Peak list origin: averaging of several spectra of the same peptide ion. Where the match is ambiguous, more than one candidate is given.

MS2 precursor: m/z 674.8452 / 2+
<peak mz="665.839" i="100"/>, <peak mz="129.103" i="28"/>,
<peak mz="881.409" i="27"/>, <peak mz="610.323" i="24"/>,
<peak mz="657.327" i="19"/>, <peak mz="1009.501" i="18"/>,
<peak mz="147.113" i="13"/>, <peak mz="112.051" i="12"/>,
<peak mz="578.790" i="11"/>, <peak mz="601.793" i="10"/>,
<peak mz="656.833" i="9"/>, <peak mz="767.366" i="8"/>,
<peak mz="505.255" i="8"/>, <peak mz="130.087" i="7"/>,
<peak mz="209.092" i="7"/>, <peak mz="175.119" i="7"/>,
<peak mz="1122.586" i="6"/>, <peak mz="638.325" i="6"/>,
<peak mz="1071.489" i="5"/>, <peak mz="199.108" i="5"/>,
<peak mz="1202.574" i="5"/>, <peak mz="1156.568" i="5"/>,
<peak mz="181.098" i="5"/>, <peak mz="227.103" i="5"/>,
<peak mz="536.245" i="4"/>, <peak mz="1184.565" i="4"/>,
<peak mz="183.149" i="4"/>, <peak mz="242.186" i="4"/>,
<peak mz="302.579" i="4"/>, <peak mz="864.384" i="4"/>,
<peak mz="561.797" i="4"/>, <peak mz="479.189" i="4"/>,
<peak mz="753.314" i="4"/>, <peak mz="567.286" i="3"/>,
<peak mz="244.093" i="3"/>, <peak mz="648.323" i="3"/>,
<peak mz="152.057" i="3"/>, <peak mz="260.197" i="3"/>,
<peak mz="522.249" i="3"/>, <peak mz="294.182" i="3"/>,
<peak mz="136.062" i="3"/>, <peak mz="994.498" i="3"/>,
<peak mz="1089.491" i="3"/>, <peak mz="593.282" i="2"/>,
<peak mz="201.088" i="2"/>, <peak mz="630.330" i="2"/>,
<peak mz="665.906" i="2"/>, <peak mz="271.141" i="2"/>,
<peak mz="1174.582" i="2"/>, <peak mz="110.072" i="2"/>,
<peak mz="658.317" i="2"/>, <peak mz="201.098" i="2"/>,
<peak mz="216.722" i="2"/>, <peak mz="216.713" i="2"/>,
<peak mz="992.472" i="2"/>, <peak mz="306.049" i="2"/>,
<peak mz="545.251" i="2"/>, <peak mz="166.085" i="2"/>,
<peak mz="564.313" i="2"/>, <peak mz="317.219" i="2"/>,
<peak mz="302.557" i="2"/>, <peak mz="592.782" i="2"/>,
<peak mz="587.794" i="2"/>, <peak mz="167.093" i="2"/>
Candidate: EPIKNEANNGLK with a sodium ion in place of a proton (+21.982 Da) (unlocalised) (0.99)
From protein: Peptidyl-prolyl cis-trans isomerase B (ppiB, P23869)
Position in protein: 66-77
Fragment annotation:
prec-H2O²⁺ 665.839
y1-H2O 129.103
y8 881.409
y11²⁺ 610.323
y9 1009.501
y1 147.113
b11²⁺ 601.793
y7 767.366
y9²⁺ 505.255
y1-NH3 130.087
b2-H2O 209.092
y10 1122.586
b10-H2O 1071.489
a2 199.108
b11 1202.574
b2 227.103
b10-H2O²⁺ 536.245
b11-H2O 1184.565
y2-H2O 242.186
y8-NH3 864.384
y10²⁺ 561.797
y2 260.197
b10 1089.491
b11-NH3²⁺ 593.282
a11 1174.582
y9-NH3 992.472
b10²⁺ 545.251
b5-H2O 564.313
y3 317.219
b11-H2O²⁺ 592.782

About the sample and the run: The biological material was derived from Escherichia coli. These are HCD spectra.